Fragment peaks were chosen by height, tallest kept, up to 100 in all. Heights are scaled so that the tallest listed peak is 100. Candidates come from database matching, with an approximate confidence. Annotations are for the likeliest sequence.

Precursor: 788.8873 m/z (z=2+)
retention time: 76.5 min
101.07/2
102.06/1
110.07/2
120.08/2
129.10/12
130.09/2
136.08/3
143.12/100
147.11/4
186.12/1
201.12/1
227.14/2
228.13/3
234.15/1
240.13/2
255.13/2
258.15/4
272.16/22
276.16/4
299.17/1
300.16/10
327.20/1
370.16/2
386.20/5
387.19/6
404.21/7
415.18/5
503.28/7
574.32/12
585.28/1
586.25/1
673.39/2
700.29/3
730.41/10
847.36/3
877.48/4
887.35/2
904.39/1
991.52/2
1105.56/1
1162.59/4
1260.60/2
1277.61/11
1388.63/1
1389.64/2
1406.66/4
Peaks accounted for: 147.11 y1 +K, 276.16 y2 +E, 404.21 y3 +Q, 503.28 y4 +V, 574.32 y5 +A, 673.39 y6 +V, 730.41 y7 +G, 877.48 y8 +F, 991.52 y9 +N, 1105.56 y10 +N, 1162.59 y11 +G, 1277.61 y12 +D, 1406.66 y13 +E, 300.16 b2 +(cam)-IE, 415.18 b3 +D, 586.25 b5 +GN, 700.29 b6 +N, 847.36 b7 +F, 904.39 b8 +G, 129.10 y1-H2O, 130.09 y1-NH3, 258.15 y2-H2O, 386.20 y3-H2O, 1260.60 y12-NH3, 1389.64 y13-NH3, 887.35 b8-NH3, 143.12 a1, 272.16 a2, 387.19 a3, 228.13 internal-VQ, 299.17 internal-AVQ, 327.20 internal-GVAV, 101.07 imm(Q), 102.06 imm(E), 120.08 imm(F)
Suggested sequence: (cam)-IEDGNNFGVAVQEK
Est. probability: 0.85
Also possible: none of these, 0.15
PTMs: carbamidomethylation on the N-terminus
Elemental formula: C67H105N19O25
Monoisotopic mass: 1575.7529 Da
Mass error: +4.5 ppm
Bond coverage: 13 of 13
Species: Homo sapiens
Neutral mass: 1575.760 Da

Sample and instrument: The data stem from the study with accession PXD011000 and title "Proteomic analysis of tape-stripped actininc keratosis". Origin (species): Homo sapiens. The study evaluates tape stripping of the stratum corneum as a non-invasive way to profile the skin proteome in actinic keratosis. Tape strips from lesional and normal skin of five patients were analysed by label-free LC-MS/MS, each in two technical replicate injections. Tape-stripped stratum corneum; RapiGest extraction with sonication and heating, TCEP reduction, iodoacetamide alkylation, trypsin digestion, Oasis HLB desalting; label-free LC-MS/MS on Q Exactive. Experimental condition: material: skin stratum corneum (tape strip); clinical group: actinic keratosis lesion. Digestion enzyme: trypsin. Spectra were recorded on Q Exactive using HCD fragmentation.